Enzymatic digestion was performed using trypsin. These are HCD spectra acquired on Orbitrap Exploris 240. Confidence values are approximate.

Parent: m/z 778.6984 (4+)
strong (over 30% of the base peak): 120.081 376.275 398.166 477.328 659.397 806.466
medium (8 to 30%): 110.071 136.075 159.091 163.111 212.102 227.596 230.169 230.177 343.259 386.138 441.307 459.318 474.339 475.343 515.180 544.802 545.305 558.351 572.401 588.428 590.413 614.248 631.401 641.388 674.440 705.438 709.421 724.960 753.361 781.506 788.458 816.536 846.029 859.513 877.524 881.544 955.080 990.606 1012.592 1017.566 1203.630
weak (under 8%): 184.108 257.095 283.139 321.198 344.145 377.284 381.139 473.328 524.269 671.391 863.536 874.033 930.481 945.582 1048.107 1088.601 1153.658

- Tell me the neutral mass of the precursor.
  Applying (m/z − 1.00728) × 4 yields 3110.764 Da.

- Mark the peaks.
  immonium F (120.081); int PN-CO (184.108); int PN (212.102); int PNA (283.139); b1 (343.259); y1 (376.275); y2-H2O (459.318); y2 (477.328); b3 (558.351); y3-H2O (572.401); y3 (590.413); a4 (631.401); b4-H2O (641.388); b4 (659.397); y8^2 (674.440); y4 (705.438); y9^2 (724.960); y10^2 (781.506); b5-H2O (788.458); b5 (806.466); y11^2 (846.029); y6-H2O (859.513); y6 (877.524); y12^2 (881.544); y13^2 (955.080); y7 (990.606); y14^2 (1012.592); b7 (1017.566); y15^2 (1048.107); b8 (1088.601); b17^2 (1153.658); b9 (1203.630)

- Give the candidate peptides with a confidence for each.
  [TMT6plex]-LSQTFPNADFAEITK[TMT6plex]LATDLTK[TMT6plex]
Confidence in the match: high, 90%

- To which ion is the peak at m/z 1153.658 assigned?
  The ion observed at m/z 1153.658 is b17^2. It represents the first 17 residues (LSQTFPNADFAEITKLA), charge 2+.

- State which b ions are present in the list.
  b1, b3, b4, b5, b7, b8, b9 and b17.

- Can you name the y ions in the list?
  y1, y2, y3, y4, y6, y7, y8, y9, y10, y11, y12, y13, y14 and y15.

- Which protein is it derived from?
  Albumin (Alb, P07724), residues 243 to 264.